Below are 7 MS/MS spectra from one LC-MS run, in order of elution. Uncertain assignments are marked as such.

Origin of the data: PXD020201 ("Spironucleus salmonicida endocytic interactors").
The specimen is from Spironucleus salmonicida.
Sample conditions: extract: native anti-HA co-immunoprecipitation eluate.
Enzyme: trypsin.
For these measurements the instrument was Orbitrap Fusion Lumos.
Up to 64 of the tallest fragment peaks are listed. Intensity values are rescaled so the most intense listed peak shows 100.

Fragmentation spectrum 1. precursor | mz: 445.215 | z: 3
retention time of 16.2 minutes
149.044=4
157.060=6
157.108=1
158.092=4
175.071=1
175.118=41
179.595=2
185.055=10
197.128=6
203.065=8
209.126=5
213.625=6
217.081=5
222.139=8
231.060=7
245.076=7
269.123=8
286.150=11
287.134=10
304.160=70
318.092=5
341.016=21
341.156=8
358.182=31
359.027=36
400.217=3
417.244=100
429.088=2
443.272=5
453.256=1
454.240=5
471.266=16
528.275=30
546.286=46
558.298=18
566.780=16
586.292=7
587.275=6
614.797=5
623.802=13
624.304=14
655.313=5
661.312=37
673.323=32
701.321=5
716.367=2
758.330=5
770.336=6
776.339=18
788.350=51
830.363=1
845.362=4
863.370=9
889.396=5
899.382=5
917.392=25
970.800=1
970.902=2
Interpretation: SNRLSDDEIER, firm, 99%
Matched intensity: 85%
Annotated peaks: 157.108 is y(1)-H2O, 158.092 is y(1)-NH3, 175.071 is internal SD-CO, 175.118 is y(1), 179.595 is b(3)^2, 185.055 is b(2)-NH3, 203.065 is internal SD, 209.126 is y(3)^2, 217.081 is internal DE-CO, 231.060 is internal DD, 245.076 is internal DE, 286.150 is y(2)-H2O, 287.134 is y(2)-NH3, 304.160 is y(2), 318.092 is internal SDD, 341.156 is b(3)-NH3, 358.182 is b(3), 400.217 is y(3)-NH3, 417.244 is y(3), 443.272 is a(4), 453.256 is b(4)-H2O, 454.240 is b(4)-NH3, 471.266 is b(4), 528.275 is y(4)-H2O, 546.286 is y(4), 558.298 is b(5), 566.780 is y(9)^2, 614.797 is y(10)-H2O^2, 623.802 is y(10)^2, 624.304 is y(10)^2 M+1, 655.313 is b(6)-H2O, 661.312 is y(5), 673.323 is b(6), 758.330 is y(6)-H2O, 770.336 is b(7)-H2O, 776.339 is y(6), 788.350 is b(7), 845.362 is y(7)-H2O, 863.370 is y(7), 889.396 is a(8), 899.382 is b(8)-H2O, 917.392 is b(8)

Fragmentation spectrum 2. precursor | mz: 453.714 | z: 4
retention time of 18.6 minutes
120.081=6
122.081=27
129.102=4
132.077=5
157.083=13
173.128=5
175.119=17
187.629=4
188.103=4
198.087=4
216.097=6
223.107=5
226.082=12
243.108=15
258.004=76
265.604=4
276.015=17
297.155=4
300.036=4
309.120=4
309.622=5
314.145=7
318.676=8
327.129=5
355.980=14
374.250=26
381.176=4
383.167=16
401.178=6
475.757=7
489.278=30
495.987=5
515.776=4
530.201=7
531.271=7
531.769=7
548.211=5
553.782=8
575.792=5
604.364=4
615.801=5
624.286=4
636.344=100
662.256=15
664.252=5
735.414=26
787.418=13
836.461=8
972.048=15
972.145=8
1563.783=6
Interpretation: NQASM[Oxidation]NAENTVFDAKR, firm, 99%
Matched intensity: 56%
Annotated peaks: 120.081 is F immonium, 175.119 is y(1), 187.629 is y(3)^2, 188.103 is internal NT-CO, 198.087 is internal NT-H2O, 216.097 is internal NT, 226.082 is b(2)-NH3, 243.108 is b(2), 314.145 is b(3), 318.676 is y(5)^2, 374.250 is y(3), 383.167 is b(4)-H2O, 401.178 is b(4), 475.757 is y(8)^2, 489.278 is y(4), 530.201 is b(5)-H2O, 531.271 is y(9)-H2O^2, 531.769 is y(9)-NH3^2, 548.211 is b(5), 575.792 is y(10)^2, 636.344 is y(5), 662.256 is b(6), 735.414 is y(6), 836.461 is y(7)

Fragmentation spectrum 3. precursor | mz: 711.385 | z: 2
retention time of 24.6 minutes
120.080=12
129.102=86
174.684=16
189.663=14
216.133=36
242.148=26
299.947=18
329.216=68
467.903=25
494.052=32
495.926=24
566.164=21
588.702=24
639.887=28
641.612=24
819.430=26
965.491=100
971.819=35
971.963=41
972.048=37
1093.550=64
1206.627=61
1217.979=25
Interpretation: SKIQFVDLAGSEK, good, 90%
Matched intensity: 54%; Protein match: Kinesin-like protein (SS50377_14082, V6LQW1)
Annotated peaks: 120.080 is F immonium, 129.102 is y(1)-H2O, 216.133 is b(2), 242.148 is internal IQ, 329.216 is b(3), 965.491 is y(9), 1093.550 is y(10), 1206.627 is y(11)

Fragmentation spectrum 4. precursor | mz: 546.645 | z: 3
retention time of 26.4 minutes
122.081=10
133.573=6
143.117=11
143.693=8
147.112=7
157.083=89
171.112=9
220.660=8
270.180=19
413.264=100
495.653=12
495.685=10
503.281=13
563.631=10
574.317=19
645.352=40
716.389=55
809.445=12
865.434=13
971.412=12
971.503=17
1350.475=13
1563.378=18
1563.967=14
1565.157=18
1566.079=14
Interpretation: VAVIGSGPAGIAAAGEVAK, good, 90%
Matched intensity: 33%; Protein match: Sulfide dehydrogenase (SS50377_19044, V6LCE2)
Annotated peaks: 143.117 is a(2), 147.112 is y(1), 171.112 is b(2), 270.180 is b(3), 503.281 is y(5), 574.317 is y(6), 645.352 is y(7), 716.389 is y(8), 809.445 is b(10)

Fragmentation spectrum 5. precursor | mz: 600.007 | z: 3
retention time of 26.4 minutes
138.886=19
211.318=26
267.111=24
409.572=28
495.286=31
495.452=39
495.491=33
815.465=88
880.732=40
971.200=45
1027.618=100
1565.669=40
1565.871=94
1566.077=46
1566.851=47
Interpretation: SEIDQVVLVGGSTRIPK, tentative, 60%
Annotated peaks: 815.465 is y(8), 1027.618 is y(10)

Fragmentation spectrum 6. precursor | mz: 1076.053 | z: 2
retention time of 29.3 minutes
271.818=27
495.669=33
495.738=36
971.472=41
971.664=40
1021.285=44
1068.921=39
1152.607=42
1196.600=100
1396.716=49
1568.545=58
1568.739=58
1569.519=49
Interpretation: EVQDAVITVPAYFTDAQRK, tentative, 55%
Annotated peaks: 1196.600 is y(10), 1396.716 is y(12)

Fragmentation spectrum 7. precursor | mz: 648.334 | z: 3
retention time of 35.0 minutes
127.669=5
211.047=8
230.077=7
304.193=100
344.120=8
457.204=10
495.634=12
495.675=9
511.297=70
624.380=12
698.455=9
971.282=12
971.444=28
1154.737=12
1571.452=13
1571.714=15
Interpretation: DNNLLGTFDLTDIPAAPR, good, 90%
Matched intensity: 32%
Annotated peaks: 230.077 is b(2), 344.120 is b(3), 457.204 is b(4), 511.297 is y(5), 624.380 is y(6)